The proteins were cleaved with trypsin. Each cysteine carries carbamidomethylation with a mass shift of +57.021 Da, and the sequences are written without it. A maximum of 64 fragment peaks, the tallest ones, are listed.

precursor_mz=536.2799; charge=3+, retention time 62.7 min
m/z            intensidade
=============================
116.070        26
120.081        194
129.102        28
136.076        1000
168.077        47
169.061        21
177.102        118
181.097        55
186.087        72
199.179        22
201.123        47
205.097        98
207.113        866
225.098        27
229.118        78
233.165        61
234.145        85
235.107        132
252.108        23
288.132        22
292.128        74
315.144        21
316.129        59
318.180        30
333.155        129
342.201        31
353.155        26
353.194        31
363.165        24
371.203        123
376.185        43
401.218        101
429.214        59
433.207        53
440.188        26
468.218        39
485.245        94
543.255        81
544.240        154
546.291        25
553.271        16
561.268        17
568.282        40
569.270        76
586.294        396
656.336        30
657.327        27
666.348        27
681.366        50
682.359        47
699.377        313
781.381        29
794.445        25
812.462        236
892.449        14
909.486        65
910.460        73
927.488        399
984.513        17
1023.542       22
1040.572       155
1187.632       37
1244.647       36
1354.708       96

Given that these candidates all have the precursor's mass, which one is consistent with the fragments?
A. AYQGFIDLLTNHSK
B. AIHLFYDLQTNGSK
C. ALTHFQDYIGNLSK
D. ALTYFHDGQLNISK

(A)
The number of matched b and y ions is 11 for A, 1 for B, 2 for C and 1 for D.

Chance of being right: 0.99
Fragment ions: 234.145 -> y2 | 371.203 -> y3 | 485.245 -> y4 | 586.294 -> y5 | 699.377 -> y6 | 812.462 -> y7 | 927.488 -> y8 | 1040.572 -> y9 | 1187.632 -> y10 | 235.107 -> b2 | 363.165 -> b3 | 129.102 -> y1-H2O | 353.194 -> y3-H2O | 177.102 -> y3-H2O++ | 468.218 -> y4-NH3 | 568.282 -> y5-H2O | 569.270 -> y5-NH3 | 681.366 -> y6-H2O | 794.445 -> y7-H2O | 909.486 -> y8-H2O | 910.460 -> y8-NH3 | 1023.542 -> y9-NH3 | 1354.708 -> y12-H2O | 207.113 -> a2 | 186.087 -> internal QG | 201.123 -> internal ID-CO | 205.097 -> internal GF | 225.098 -> internal HS | 229.118 -> internal ID | 252.108 -> internal NH | 292.128 -> internal YQ | 318.180 -> internal GFI | 333.155 -> internal QGF | 342.201 -> internal IDL | 353.155 -> internal TNH | 376.185 -> internal FID | 433.207 -> internal GFID | 440.188 -> internal TNHS | 120.081 -> imm(F) | 136.076 -> imm(Y)